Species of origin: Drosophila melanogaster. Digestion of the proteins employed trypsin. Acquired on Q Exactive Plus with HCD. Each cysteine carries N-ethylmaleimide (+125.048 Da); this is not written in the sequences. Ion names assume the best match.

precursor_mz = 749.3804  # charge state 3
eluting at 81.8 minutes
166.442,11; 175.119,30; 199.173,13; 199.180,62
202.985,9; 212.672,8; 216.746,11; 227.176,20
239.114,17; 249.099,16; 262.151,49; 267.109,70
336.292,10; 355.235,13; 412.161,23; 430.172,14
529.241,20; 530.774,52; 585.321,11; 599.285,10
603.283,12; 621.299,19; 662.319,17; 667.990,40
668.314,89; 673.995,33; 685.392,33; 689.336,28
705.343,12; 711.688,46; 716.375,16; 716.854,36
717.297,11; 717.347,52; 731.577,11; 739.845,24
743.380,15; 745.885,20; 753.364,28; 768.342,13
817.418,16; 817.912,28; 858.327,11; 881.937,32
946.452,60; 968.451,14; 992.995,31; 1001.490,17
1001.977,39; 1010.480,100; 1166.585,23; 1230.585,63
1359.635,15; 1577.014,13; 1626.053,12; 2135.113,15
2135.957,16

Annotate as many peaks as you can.
175.12 y1; 199.18 a2; 227.18 b2; 262.15 y2; 355.24 b3; 530.77 y9^2; 674.00 y17^3; 689.34 y12^2; 711.69 y18^3; 743.38 precursor-H2O^3; 753.36 y13^2; 817.42 y14^2; 881.94 y15^2; 946.45 y16^2; 993.00 b17^2; 1001.98 y17-NH3^2; 1010.48 y17^2

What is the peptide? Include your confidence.
LIQEEKQSTEARAEELESR
How sure: 0.99